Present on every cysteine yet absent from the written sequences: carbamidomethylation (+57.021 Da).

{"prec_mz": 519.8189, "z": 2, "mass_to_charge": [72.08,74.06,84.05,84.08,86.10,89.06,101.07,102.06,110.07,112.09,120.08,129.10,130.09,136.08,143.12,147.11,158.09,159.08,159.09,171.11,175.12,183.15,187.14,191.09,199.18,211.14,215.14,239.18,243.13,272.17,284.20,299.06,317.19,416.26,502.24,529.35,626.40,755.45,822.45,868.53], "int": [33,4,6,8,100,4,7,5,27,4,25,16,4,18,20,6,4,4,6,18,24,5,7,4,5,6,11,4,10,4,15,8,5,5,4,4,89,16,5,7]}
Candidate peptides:
- GLLEPLVAAR, 99%
Modified residues: none
Precursor mass error: -0.1 ppm
Cleavages seen: 7 of 9
Species: Streptomyces rimosus
Stretches of unproven order: G1-L2
Peak annotations: 72.08 [imm. V], 84.05 [imm. E-H2O], 86.10 [imm. L/I], 102.06 [imm. E], 112.09 [imm. R-NH3], 143.12 [a2+], 158.09 [y1-NH3+], 171.11 [b2+], 175.12 [y1+], 183.15 [internal PL-CO], 211.14 [internal PL], 215.14 [internal LE-CO], 243.13 [internal LE], 284.20 [b3+], 317.19 [y3+], 416.26 [y4+], 529.35 [y5+], 626.40 [y6+], 755.45 [y7+], 868.53 [y8+]

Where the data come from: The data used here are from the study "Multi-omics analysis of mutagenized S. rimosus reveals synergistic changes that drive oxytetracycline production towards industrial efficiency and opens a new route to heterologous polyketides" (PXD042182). The sample derives from Streptomyces rimosus subsp. rimosus. Proteolysis was carried out with trypsin. Spectra were acquired on Q Exactive HF. The peak lists were processed by MaxQuant, which moves fragments of known charge to their 1+ m/z.